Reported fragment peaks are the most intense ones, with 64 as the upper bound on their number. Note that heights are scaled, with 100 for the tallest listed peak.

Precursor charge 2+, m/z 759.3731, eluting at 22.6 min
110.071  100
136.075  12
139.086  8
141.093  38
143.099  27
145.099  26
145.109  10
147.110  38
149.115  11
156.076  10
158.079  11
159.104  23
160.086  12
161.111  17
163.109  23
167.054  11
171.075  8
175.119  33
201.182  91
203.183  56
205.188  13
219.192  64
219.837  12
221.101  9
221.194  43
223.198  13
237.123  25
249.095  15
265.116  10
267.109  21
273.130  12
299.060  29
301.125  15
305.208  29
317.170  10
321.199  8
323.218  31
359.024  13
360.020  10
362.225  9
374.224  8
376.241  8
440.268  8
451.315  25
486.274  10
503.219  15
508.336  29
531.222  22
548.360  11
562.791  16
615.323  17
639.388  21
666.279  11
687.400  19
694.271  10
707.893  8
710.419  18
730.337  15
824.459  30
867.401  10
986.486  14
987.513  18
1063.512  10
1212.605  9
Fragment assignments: 451.315 is y1 +K[iTRAQ8plex], 508.336 is y2 +G, 639.388 is y3 +M, 710.419 is y4 +A, 824.459 is y5 +N, 987.513 is y6 +Y, 562.791 is y7²⁺ +H, 265.116 is b2 +TY, 531.222 is b4 +EH, 694.271 is b5 +Y, 237.123 is a2, 503.219 is a4, 666.279 is a5, 110.071 is H immonium, 136.075 is Y immonium, 305.208 is cleaved tag
Interpretation: TYEHYNAMGK[iTRAQ8plex] - 0.99
Modified residues: an iTRAQ 8-plex tag on K10
Chemical formula: C60[13C]7H100N17[15N]O20S
Calculated mass: 1516.7287 Da
Bonds covered: 8 of 9
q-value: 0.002
Protein: NADPH--cytochrome P450 reductase (C7M84_005903, A0A3R7MG60)
Position in protein: 185-194
Organism: Penaeus vannamei
Order taken from the database: T1-Y2

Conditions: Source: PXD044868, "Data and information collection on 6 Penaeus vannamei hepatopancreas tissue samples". Derived from Penaeus vannamei. Sample details: material: hepatopancreas; treatment: white spot syndrome virus infection; time: 12 h post infection. For digestion, trypsin was used. Spectra were acquired on Q Exactive HF.